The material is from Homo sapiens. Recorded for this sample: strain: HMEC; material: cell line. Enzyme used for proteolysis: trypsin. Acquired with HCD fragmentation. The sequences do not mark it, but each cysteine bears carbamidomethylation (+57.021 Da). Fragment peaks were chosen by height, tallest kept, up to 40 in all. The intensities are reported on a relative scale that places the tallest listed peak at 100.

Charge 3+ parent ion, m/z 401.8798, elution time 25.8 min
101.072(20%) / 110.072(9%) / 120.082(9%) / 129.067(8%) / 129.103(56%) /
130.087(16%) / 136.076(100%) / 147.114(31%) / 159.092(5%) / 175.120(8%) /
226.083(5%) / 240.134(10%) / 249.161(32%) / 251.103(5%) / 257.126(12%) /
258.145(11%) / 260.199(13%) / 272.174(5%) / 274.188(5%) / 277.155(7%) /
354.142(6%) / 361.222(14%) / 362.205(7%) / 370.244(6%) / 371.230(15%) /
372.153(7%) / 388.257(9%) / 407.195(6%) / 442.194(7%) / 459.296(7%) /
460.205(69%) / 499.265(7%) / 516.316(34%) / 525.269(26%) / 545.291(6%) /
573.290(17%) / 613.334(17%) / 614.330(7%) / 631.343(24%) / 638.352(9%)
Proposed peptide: KESDLN[Deamidated]GAQIK, near certain
Monoisotopic mass: 1202.6143 Da; Cleavages seen: 8 of 10; From protein: Lamin-B1 (LMNB1, P20700); Residues: 124-134; Protein's organism: Homo sapiens; Measured neutral mass: 1202.618 Da
Fragment ions: Q immonium (101.072), y1-H2O (129.103), y1-NH3 (130.087), y1 (147.114), b2-H2O (240.134), GAQ internal (257.126), b2 (258.145), y2 (260.199), y3-H2O (370.244), y3-NH3 (371.230), N[Deamidated]GAQ internal (372.153), y3 (388.257), b4-H2O (442.194), y4 (459.296), b4 (460.205), y5 (516.316), a5 (545.291), b5 (573.290), y6 (631.343)